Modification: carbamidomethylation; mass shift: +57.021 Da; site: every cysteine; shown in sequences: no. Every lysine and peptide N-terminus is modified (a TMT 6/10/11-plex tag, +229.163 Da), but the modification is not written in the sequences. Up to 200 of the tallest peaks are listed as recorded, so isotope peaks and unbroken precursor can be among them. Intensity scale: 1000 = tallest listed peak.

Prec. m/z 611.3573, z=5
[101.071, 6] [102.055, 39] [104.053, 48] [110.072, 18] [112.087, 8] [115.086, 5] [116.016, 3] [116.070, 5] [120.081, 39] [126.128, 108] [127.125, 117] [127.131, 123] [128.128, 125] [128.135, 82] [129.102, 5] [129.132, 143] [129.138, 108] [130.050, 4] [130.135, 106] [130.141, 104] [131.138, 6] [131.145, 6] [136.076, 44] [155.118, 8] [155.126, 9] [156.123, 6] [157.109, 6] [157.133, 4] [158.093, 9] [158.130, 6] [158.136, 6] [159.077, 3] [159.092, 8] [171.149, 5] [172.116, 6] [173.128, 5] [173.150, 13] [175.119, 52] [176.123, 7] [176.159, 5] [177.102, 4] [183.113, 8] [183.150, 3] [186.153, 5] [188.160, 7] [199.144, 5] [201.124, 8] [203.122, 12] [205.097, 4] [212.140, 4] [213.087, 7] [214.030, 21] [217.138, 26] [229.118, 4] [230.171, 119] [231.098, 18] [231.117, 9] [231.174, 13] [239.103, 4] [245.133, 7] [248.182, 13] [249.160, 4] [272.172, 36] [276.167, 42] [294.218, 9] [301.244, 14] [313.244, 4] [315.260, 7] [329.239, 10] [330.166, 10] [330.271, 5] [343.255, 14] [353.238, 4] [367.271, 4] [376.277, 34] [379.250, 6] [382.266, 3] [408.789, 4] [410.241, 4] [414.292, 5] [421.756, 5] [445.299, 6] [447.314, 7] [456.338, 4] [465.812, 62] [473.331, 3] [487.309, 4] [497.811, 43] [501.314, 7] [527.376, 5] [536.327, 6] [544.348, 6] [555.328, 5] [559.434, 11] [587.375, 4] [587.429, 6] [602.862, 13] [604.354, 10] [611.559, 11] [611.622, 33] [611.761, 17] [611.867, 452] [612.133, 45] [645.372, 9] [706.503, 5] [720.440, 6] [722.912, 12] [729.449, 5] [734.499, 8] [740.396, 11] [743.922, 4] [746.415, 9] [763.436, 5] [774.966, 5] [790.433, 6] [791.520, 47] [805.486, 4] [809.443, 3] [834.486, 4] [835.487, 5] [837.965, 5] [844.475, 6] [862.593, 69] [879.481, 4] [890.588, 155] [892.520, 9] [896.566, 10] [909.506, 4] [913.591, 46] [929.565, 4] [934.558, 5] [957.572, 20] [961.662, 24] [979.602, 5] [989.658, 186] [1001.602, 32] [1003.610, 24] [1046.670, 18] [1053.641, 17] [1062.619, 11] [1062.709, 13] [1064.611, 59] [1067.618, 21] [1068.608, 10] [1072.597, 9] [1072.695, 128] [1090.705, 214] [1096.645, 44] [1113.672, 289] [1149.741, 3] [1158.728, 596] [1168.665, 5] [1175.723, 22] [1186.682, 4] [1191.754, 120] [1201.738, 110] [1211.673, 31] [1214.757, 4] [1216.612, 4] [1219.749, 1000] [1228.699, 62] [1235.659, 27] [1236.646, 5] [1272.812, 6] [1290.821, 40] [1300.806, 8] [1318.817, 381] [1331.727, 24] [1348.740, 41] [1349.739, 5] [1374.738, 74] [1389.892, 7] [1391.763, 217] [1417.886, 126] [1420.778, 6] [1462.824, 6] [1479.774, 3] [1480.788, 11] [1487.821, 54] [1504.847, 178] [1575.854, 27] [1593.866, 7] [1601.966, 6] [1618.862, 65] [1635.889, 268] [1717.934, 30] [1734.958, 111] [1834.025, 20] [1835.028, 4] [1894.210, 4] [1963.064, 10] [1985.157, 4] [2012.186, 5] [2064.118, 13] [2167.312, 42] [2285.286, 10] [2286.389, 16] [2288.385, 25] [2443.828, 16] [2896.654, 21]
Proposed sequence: KFGVVTEVVMIYDAEKQRPR 99%
Calculated monoisotopic mass: 3051.7512 Da
Precursor mass error: -0.3 ppm
Share of listed intensity explained: 71%
Backbone bonds with an ion: 16 of 19
Source protein: DAZ-associated protein 1 (DAZAP1, Q96EP5)
Neutral mass: 3051.750 Da
Peak assignments: 101.071 imm(Q), 102.055 imm(E), 104.053 imm(M), 112.087 imm(R-NH3), 120.081 imm(F), 126.128 tag reporter, 127.125 tag reporter, 127.131 tag reporter, 128.128 tag reporter, 128.135 tag reporter, 129.132 tag reporter, 129.138 tag reporter, 130.135 tag reporter, 130.141 tag reporter, 131.138 tag reporter, 131.145 tag reporter, 136.076 imm(Y), 157.109 y1-H2O+, 158.093 y1-NH3+, 171.149 internal VV-CO, 173.128 internal VT-CO, 175.119 y1+, 176.123 y1+ isotope, 177.102 internal FG-CO, 183.113 internal VT-H2O, 199.144 internal VV, 201.124 internal VT, 203.122 internal VM-CO, 205.097 internal FG, 213.087 internal TE-H2O, 217.138 internal MI-CO, 229.118 internal EV, 230.171 tag ion, 231.098 internal TE, 231.117 internal VM, 231.174 tag ion isotope, 245.133 internal MI, 272.172 y2+, 294.218 b1++, 330.166 internal VTE, 410.241 y8+++, 487.309 internal EK, 559.434 a1+, 587.429 b1+, 706.503 a2+, 734.499 b2+, 743.922 y10-H2O++, 774.966 b10++, 791.520 b3+, 809.443 y11-H2O++, 862.593 a4+, 890.588 b4+, 896.566 y5-NH3+, 913.591 y5+, 961.662 a5+, 989.658 b5+, 1062.709 a6+, 1072.695 b6-H2O+, 1090.705 b6+, 1096.645 y7-NH3+, 1113.672 y7+, 1191.754 a7+, 1201.738 b7-H2O+, 1211.673 y8-NH3+, 1219.749 b7+, 1228.699 y8+, 1290.821 a8+, 1300.806 b8-H2O+, 1318.817 b8+, 1374.738 y9-NH3+, 1389.892 a9+, 1391.763 y9+, 1417.886 b9+, 1487.821 y10-NH3+, 1504.847 y10+, 1618.862 y11-NH3+, 1635.889 y11+, 1717.934 y12-NH3+, 1734.958 y12+, 1834.025 y13+, 1835.028 y13+ isotope, 1963.064 y14+, 2064.118 y15+

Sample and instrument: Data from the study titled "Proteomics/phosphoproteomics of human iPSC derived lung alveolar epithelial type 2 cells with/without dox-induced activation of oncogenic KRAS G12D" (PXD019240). Sampled organism(s): Homo sapiens. Conditions of this sample: strain: iPSC line with NKX2-1 GFP and SFTPC tdTomato reporters; material: iPSC-derived alveolar epithelial type 2 cells; genotype: doxycycline-inducible KRAS G12D in AAVS1; extract: whole proteome; tmt mix: doxycycline vs vehicle. The proteins were cleaved with trypsin. Measurements were performed with Q Exactive HF-X as the instrument. Fragment peaks have been charge-reduced to 1+ wherever their charge could be determined.